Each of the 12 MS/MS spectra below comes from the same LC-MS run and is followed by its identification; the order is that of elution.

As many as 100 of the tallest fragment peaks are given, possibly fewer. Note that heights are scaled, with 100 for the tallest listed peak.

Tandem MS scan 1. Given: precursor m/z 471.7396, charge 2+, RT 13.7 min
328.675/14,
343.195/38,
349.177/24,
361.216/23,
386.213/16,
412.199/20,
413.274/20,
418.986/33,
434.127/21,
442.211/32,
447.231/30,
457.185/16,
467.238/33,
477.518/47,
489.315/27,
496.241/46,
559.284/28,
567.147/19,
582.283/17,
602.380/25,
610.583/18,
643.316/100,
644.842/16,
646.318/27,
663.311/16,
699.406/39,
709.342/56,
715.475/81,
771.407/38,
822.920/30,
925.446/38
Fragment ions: 349.177 (y3) | 496.241 (y4) | 643.316 (y5) | 771.407 (y6) | 386.213 (y6^2+) | 447.231 (b4) | 709.342 (b6)
Suggested sequence: GNKFFDSK (0.99)
Modifications: none

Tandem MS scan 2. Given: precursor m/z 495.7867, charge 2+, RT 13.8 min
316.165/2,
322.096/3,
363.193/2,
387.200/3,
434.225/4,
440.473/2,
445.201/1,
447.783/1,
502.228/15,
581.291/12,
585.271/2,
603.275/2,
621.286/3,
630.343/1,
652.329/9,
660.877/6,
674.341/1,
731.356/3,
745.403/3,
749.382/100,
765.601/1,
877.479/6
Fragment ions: 434.225 (y4) | 581.291 (y5) | 652.329 (y6) | 749.382 (y7) | 877.479 (y8) | 316.165 (internal PAF) | 387.200 (internal PAFA) | 502.228 (internal PAFAD) | 603.275 (internal PAFADT)
Suggested sequence: IKPAFADTK (0.99)
Modifications: none

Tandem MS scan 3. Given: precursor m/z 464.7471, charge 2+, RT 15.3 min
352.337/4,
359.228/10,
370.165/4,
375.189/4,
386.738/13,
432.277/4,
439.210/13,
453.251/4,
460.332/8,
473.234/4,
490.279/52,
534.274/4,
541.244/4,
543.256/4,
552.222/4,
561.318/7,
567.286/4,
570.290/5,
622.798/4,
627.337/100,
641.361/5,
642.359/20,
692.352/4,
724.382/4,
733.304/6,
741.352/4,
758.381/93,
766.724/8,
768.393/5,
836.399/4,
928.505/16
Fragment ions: 490.279 (y4) | 627.337 (y5) | 758.381 (y6) | 439.210 (b4) | 741.352 (y6-NH3)
Suggested sequence: AVMHMALR (0.90)
Modifications: none

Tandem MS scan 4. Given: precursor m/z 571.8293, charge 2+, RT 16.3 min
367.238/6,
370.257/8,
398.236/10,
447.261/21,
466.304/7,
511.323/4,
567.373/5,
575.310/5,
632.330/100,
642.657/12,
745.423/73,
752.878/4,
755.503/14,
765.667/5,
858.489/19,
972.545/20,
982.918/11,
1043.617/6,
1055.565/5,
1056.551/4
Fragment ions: 447.261 (y4) | 575.310 (y5) | 632.330 (y6) | 745.423 (y7) | 858.489 (y8) | 972.545 (y9) | 398.236 (b4) | 511.323 (b5)
Suggested sequence: VANLIGQSNVK (0.99)
Modifications: none

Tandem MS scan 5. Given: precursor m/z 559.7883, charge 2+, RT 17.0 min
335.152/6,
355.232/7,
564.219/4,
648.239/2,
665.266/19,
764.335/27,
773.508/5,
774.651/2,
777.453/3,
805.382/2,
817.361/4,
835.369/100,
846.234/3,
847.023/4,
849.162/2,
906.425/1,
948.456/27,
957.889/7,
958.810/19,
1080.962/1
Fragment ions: 335.152 (y2) | 564.219 (y4) | 665.266 (y5) | 764.335 (y6) | 355.232 (b3) | 648.239 (y5-NH3)
Suggested sequence: LLQVTNDC(+57.02)R (0.99)
Modifications: carbamidomethylation on C8

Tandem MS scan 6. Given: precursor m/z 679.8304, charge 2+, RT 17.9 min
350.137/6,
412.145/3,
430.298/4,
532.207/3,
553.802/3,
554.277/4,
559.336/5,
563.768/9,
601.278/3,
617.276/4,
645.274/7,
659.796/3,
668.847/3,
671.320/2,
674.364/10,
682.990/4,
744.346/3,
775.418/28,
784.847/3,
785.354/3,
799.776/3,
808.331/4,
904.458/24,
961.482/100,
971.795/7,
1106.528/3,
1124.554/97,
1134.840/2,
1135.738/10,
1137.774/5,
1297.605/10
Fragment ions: 430.298 (y4) | 559.336 (y5) | 674.364 (y6) | 775.418 (y7) | 904.458 (y8) | 961.482 (y9) | 1124.554 (y10) | 1106.528 (y10-H2O) | 671.320 (precursor-NH3^2+)
Suggested sequence: AYYGETDEIVAK (0.99)
Modifications: none

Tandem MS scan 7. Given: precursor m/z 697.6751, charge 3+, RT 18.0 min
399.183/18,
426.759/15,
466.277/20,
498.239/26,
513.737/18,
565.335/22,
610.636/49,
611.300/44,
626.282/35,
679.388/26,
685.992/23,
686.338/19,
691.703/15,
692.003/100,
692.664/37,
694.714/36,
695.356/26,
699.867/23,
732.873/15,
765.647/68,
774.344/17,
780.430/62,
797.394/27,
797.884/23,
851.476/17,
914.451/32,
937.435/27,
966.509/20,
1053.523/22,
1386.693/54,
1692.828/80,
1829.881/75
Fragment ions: 466.277 (y3) | 565.335 (y4) | 679.388 (y5) | 780.430 (y6) | 851.476 (y7) | 966.509 (y8) | 1053.523 (y9) | 732.873 (y12^2+) | 797.394 (y13^2+) | 1692.828 (y14) | 1829.881 (y15) | 610.636 (y15^3+) | 399.183 (b3) | 498.239 (b4) | 774.344 (b6) | 937.435 (b7) | 692.003 (precursor-NH3^3+)
Suggested sequence: FNHVEFYTSDATNVYKR (0.99)
Modifications: none

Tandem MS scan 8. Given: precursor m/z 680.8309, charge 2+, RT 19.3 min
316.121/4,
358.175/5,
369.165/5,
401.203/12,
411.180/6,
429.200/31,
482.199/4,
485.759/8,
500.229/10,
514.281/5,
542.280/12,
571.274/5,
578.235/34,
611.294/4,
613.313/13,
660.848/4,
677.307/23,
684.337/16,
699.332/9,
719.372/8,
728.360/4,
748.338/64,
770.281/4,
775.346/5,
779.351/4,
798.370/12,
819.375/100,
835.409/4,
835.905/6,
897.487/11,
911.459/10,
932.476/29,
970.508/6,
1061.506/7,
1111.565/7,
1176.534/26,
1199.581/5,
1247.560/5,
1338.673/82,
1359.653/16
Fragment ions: 578.235 (y5) | 677.307 (y6) | 748.338 (y7) | 819.375 (y8) | 932.476 (y9) | 1061.506 (y10) | 1176.534 (y11) | 1247.560 (y12) | 429.200 (b4) | 542.280 (b5) | 613.313 (b6) | 411.180 (b4-H2O) | 401.203 (a4)
Suggested sequence: IADEIAAVC(+57.02)DGAR (0.99)
Modifications: carbamidomethylation on C9

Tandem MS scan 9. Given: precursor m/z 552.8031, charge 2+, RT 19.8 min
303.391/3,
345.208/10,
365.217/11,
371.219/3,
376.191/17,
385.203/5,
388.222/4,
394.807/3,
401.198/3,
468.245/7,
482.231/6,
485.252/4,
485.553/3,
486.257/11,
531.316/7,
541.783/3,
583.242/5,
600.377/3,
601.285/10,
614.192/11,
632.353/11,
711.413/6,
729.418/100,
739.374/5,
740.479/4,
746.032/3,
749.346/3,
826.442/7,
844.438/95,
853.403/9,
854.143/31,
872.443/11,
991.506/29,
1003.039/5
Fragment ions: 345.208 (y3) | 531.316 (y5) | 632.353 (y6) | 729.418 (y7) | 365.217 (y7^2+) | 844.438 (y8) | 991.506 (y9) | 376.191 (b3) | 711.413 (y7-H2O) | 826.442 (y8-H2O) | 486.257 (internal PTSVT)
Suggested sequence: LFDPTSVTPK (0.99)
Modifications: none

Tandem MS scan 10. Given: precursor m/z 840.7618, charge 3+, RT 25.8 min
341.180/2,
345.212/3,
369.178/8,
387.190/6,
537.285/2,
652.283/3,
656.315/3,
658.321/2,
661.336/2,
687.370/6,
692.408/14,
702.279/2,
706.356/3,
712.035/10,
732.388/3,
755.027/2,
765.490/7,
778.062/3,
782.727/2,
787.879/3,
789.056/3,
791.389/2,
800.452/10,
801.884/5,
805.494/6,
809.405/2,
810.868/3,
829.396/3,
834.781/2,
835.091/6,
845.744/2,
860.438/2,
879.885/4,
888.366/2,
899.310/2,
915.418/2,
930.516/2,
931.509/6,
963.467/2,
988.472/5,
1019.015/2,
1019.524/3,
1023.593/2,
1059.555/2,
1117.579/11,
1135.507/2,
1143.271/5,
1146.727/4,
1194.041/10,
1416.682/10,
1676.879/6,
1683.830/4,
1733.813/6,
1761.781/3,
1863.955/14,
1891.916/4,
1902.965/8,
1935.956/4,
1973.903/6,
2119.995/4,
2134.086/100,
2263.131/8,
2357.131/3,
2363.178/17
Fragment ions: 345.212 (y3) | 692.408 (y6) | 805.494 (y7) | 1023.593 (y9) | 1935.956 (y18) | 1019.015 (y19^2+) | 2134.086 (y20) | 2263.131 (y21) | 387.190 (b4) | 656.315 (b7) | 369.178 (b4-H2O) | 835.091 (precursor-NH3^3+) | 1019.524 (y19^2+ 13C)
Suggested sequence: GVTEPTATFSAC(+57.02)FGAAFLPLHPTK (0.90)
Modifications: carbamidomethylation on C12

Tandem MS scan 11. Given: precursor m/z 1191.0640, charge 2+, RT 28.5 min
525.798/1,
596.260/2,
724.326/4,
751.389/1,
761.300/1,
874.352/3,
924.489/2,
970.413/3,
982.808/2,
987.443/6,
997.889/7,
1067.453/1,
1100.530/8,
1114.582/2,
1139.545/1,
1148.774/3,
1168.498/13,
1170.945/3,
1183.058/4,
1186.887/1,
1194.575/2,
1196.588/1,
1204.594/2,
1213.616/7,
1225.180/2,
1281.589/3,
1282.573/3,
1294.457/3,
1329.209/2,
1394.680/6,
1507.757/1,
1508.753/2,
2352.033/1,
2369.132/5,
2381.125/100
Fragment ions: 596.260 (y5) | 724.326 (y6) | 1067.453 (y9) | 1168.498 (y10) | 1281.589 (y11) | 1394.680 (y12) | 1507.757 (y13) | 874.352 (b7) | 987.443 (b8) | 1100.530 (b9) | 1213.616 (b10) | 970.413 (b8-NH3) | 1196.588 (b10-NH3) | 2381.125 (precursor) | 1508.753 (y13 13C)
Suggested sequence: IC(+57.02)DENELLLITDEVQC(+57.02)GFGR (0.90)
Modifications: carbamidomethylation on C2 and carbamidomethylation on C16

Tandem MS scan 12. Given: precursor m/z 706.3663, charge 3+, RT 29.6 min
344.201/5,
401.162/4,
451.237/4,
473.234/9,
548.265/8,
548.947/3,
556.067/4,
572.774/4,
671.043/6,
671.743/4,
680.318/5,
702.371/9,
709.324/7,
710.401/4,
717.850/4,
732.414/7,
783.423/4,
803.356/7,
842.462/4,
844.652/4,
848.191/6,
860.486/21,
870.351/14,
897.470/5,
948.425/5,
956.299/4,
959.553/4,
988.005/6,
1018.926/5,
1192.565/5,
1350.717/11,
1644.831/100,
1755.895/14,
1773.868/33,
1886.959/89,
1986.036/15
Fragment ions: 1192.565 (y10) | 717.850 (y12^2+) | 1644.831 (y14) | 1773.868 (y15) | 1886.959 (y16) | 1986.036 (y17) | 344.201 (b3)
Suggested sequence: MVLEPLELLAEHFESTMK (0.90)
Modifications: none

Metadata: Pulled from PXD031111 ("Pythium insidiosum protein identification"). This one is from Pythium sp. PV So7. The sample: strain: Pi-S; material: cell-free culture filtrate; medium: Sabouraud dextrose broth; time: 7 days; treatment: 37 °C (body temperature). Proteolysis: trypsin. The data come from Bruker Daltonics micrOTOF series.